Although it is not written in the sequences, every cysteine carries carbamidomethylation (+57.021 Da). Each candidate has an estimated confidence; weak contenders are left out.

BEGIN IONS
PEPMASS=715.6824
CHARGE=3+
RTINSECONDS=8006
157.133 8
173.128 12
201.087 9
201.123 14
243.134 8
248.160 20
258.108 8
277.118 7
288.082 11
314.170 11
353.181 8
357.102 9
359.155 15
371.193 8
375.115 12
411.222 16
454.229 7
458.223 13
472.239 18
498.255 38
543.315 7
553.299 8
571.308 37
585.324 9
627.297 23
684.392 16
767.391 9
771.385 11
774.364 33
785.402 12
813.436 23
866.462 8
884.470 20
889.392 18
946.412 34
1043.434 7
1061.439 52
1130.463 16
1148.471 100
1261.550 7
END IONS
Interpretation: VTEQLIEAISN(deam)GDFESYTK [very strong, 99%]
Modified residues: deamidation on N11; Formula: C94H145N21O36; Precursor error: +4.3 ppm; Bond coverage: 15 of 18; Measured neutral mass: 2144.025 Da
Ions assigned: 173.128 is a2 | 201.087 is EA internal | 201.123 is b2 | 243.134 is IE internal | 248.160 is y2 | 258.108 is EQ internal | 277.118 is FE internal | 288.082 is N(deam)GD internal | 314.170 is IEA internal | 353.181 is EQL-H2O internal | 359.155 is TEQ internal | 371.193 is EQL internal | 375.115 is SN(deam)GD internal | 411.222 is y3 | 458.223 is b4 | 472.239 is TEQL internal | 498.255 is y4 | 543.315 is a5 | 553.299 is b5-H2O | 571.308 is b5 | 627.297 is y5 | 684.392 is b6 | 774.364 is y6 | 813.436 is b7 | 866.462 is b8-H2O | 884.470 is b8 | 889.392 is y7 | 946.412 is y8 | 1043.434 is y9-H2O | 1061.439 is y9 | 1130.463 is y10-H2O | 1148.471 is y10 | 1261.550 is y11

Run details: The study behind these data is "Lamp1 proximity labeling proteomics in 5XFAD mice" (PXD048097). The origin of the sample is Mus musculus. Proteins were cut into peptides with trypsin. The peptide ions were fragmented by HCD; the mass spectrometer was Q Exactive.